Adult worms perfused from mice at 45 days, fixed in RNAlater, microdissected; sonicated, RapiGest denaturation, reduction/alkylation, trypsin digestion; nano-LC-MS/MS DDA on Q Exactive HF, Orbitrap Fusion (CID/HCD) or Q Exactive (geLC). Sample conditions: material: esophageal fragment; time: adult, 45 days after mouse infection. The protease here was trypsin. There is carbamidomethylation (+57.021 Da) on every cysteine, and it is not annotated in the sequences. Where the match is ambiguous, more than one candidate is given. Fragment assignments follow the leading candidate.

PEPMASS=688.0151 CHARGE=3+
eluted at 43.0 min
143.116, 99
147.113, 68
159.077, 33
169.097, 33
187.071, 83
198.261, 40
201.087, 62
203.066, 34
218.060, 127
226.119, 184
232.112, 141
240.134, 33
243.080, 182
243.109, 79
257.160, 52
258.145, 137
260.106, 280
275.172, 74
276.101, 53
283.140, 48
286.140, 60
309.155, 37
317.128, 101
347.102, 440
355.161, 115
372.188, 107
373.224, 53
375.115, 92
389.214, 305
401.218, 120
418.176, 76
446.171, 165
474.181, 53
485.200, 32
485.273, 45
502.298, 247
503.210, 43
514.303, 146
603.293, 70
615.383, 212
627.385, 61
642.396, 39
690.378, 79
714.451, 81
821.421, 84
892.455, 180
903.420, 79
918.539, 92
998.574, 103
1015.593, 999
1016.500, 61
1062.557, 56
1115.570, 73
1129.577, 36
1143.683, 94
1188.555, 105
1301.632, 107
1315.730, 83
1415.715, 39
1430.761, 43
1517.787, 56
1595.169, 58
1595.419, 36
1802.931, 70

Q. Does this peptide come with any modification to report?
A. Modifications to report: none.

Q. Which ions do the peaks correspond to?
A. {"y1": 147.113, "internal GE-CO": 159.077, "internal GE": 187.071, "internal SD": 203.066, "internal CG": 218.060, "a2": 232.112, "internal NQ": 243.109, "y2-H2O": 257.160, "y2-NH3": 258.145, "b2": 260.106, "y2": 275.172, "internal GEV": 286.140, "b3": 317.128, "internal CGE": 347.102, "y3-NH3": 372.188, "internal SDGD": 375.115, "y3": 389.214, "internal PGFV": 401.218, "a4": 418.176, "b4": 446.171, "y4-NH3": 485.273, "y4": 502.298, "internal PGFVI": 514.303, "y5": 615.383, "internal PGFVII": 627.385, "y6": 714.451, "y8": 918.539, "y9-NH3": 998.574, "y9": 1015.593, "y10": 1143.683, "y12": 1315.730, "y13": 1430.761, "y14": 1517.787, "y17": 1802.931}

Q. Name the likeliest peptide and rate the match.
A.
1. VCGEVSDGDKPGFVIINQK (prob. 99%)
Another precursor seems to contribute: AEIGIAMGSGTAVAK, 2+, precursor 688.37. Ions: b2 201.087, y8 690.378, y9 821.421, y10 892.455, y12 1062.557